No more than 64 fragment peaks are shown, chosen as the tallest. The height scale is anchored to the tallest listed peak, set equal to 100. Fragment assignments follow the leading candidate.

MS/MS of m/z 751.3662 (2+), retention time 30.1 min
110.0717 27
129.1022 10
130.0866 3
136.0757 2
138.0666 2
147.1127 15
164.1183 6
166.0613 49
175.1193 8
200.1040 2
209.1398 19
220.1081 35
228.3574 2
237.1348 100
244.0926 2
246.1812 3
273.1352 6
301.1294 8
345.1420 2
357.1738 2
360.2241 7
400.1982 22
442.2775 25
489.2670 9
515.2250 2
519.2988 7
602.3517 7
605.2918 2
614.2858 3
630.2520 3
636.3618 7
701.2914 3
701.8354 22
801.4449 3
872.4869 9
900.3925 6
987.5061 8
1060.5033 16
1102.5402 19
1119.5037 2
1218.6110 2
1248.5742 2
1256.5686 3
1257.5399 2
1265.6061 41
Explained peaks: immonium H = 110.0717, y1-H2O = 129.1022, y1-NH3 = 130.0866, immonium Y = 136.0757, y1 = 147.1127, internal AQ = 200.1040, a2 = 209.1398, b2 = 237.1348, internal EN = 244.0926, y2 = 246.1812, internal HY-CO = 273.1352, internal HY = 301.1294, y3 = 360.2241, b3 = 400.1982, y4 = 489.2670, b4 = 515.2250, y5 = 602.3517, b5 = 630.2520, b6 = 701.2914, y12++ = 701.8354, y7 = 801.4449, y8 = 872.4869, b8 = 900.3925, y9 = 987.5061, y10 = 1102.5402, y11-NH3 = 1248.5742, y11 = 1265.6061
Best candidate: VHYN(+0.98)DAAQLENVK (confident)
Mods: deamidation on N4; Elemental formula: C65H100N18O23; Monoisotopic mass: 1500.7209 Da; Precursor mass error: -2.0 ppm; Matched intensity: 67%; From protein: thymidine phosphorylase (pdp, Q1D0H5); Residues: 397-409; Species: Myxococcus xanthus

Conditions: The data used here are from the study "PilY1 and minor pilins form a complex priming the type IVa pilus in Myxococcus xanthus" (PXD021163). The sample analysed here came from Myxococcus xanthus DK 1622. The sample: strain: DK1622 derivative. Cleaved with trypsin. Spectra from Q Exactive.